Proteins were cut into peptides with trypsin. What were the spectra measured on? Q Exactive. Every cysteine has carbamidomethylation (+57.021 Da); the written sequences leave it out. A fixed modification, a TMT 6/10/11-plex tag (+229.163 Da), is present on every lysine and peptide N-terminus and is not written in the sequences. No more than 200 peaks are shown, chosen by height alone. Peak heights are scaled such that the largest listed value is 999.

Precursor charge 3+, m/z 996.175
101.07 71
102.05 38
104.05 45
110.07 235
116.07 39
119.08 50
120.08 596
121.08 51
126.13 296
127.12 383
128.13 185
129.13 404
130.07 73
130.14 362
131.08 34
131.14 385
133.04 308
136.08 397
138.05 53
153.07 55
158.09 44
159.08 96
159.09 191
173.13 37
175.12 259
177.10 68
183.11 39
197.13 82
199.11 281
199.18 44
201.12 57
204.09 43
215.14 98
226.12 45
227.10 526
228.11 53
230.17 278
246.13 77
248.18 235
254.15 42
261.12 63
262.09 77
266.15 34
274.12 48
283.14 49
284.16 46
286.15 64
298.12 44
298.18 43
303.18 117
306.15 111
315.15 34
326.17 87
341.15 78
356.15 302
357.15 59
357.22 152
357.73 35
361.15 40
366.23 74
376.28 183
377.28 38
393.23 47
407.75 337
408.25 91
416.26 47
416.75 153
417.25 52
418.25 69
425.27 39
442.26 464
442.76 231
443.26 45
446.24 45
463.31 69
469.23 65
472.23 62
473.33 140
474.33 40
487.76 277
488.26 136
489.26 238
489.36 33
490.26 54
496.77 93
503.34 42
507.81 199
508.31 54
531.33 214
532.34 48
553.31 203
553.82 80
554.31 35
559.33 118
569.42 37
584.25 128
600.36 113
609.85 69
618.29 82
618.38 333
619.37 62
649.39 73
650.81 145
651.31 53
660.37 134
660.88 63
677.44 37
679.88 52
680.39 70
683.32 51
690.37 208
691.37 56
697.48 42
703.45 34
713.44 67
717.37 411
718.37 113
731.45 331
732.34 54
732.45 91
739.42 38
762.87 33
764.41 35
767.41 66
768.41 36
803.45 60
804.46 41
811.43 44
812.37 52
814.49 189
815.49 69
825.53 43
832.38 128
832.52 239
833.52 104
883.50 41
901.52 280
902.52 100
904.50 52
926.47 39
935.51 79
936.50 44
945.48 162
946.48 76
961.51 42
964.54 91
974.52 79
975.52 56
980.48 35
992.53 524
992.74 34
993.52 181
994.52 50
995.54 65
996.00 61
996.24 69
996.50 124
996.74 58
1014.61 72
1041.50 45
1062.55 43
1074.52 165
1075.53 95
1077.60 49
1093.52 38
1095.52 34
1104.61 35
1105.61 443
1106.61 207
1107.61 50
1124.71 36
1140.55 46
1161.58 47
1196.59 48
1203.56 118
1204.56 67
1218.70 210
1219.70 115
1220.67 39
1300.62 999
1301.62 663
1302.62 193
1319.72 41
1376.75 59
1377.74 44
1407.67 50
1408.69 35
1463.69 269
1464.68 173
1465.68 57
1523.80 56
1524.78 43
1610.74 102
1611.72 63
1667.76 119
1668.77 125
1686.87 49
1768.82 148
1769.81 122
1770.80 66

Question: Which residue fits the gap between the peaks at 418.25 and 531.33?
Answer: The step is 113.08; leucine or isoleucine (L/I) has residue mass 113.08 and matches it.

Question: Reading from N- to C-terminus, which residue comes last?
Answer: R = arginine.

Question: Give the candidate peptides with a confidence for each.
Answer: STLSLTCLITGFYPEEIDVEWQR
Chance of being right: 0.99

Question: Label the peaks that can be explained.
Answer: imm. Q (101.07), imm. E (102.05), imm. F (120.08), imm. F isotope (121.08), reporter ion (126.13), reporter ion (127.12), reporter ion (128.13), reporter ion (129.13), reporter ion (130.14), internal TG-CO (131.08), reporter ion (131.14), imm. C(cam) (133.04), imm. Y (136.08), y1-NH3+ (158.09), internal TG (159.08), imm. W (159.09), internal LS-CO (173.13), y1+ (175.12), internal LS-H2O (183.11), internal TL-H2O (197.13), internal PE-CO (199.11), internal LS (201.12), internal TL (215.14), internal PE (227.10), internal PE isotope (228.11), tag ion (230.17), internal CL-CO (246.13), internal YP (261.12), internal TC (262.09), internal CL (274.12), y2-NH3+ (286.15), y2+ (303.18), internal TGF (306.15), internal WQ (315.15), internal PEE (356.15), internal PEE isotope (357.15), b2+ (418.25), internal PEEI (469.23), y3-NH3+ (472.23), y3+ (489.26), y3+ isotope (490.26), a3+ (503.34), b3+ (531.33), b3+ isotope (532.34), internal PEEID (584.25), b4-H2O+ (600.36), y4+ (618.29), y10++ (650.81), y10++ isotope (651.31), a5+ (703.45), b5-H2O+ (713.44), y5+ (717.37), y5+ isotope (718.37), b5+ (731.45), y11++ (732.34), b5+ isotope (732.45), b6-H2O+ (814.49), b6-H2O+ isotope (815.49), y7+ (945.48), y7+ isotope (946.48), a7+ (964.54), b7-H2O+ (974.52), b7-H2O+ isotope (975.52), b7+ (992.53), y8+ (1074.52), b8+ (1105.61), b8+ isotope (1106.61), b8+ 2nd isotope (1107.61), y9+ (1203.56), y9+ isotope (1204.56), b9+ (1218.70), b9+ isotope (1219.70), y10+ (1300.62), y10+ isotope (1301.62), y10+ 2nd isotope (1302.62), b11+ (1376.75), b11+ isotope (1377.74), y11+ (1463.69), y11+ isotope (1464.68), y11+ 2nd isotope (1465.68), y12+ (1610.74), y13+ (1667.76), y13+ isotope (1668.77), y14+ (1768.82), y14+ isotope (1769.81)